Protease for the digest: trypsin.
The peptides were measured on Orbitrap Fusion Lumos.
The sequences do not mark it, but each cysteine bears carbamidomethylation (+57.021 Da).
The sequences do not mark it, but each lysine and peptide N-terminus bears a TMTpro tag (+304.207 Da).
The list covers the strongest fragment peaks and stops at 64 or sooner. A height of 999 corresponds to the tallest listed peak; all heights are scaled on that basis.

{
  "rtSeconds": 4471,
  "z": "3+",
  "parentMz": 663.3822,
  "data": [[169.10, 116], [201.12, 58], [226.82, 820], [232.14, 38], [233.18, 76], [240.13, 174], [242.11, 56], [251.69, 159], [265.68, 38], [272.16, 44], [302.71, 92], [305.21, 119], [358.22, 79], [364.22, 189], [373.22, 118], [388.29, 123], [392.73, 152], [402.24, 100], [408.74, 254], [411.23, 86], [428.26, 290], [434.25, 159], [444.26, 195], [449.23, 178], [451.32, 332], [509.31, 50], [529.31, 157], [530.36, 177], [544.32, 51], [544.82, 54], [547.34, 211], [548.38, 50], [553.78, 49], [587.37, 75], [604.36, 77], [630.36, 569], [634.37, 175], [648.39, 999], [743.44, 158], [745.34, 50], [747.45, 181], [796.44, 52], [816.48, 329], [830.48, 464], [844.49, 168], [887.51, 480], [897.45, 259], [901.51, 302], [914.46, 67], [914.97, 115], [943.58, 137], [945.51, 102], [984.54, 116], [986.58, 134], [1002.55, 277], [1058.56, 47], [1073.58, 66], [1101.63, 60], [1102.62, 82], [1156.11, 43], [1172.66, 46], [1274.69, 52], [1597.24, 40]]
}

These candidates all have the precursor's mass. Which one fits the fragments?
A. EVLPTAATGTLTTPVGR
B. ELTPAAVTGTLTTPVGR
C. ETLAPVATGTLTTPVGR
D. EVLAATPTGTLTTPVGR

B. Matches among the b and y ions: 11 for A, 16 for B, 14 for C and 10 for D.

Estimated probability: 99%
Peaks accounted for: {"648.39": "b3", "630.36": "y6", "887.51": "b6", "816.48": "b5", "901.51": "y9", "428.26": "y4", "1002.55": "y10", "547.34": "b2", "240.13": "int. PAA", "844.49": "y8", "434.25": "b1", "743.44": "y7", "529.31": "y5", "986.58": "b7", "305.21": "intact tag", "984.54": "y10-H2O", "169.10": "int. PA", "411.23": "y4-NH3", "1101.63": "y11", "201.12": "int. VT", "1172.66": "y12", "272.16": "int. AVT", "232.14": "y2"}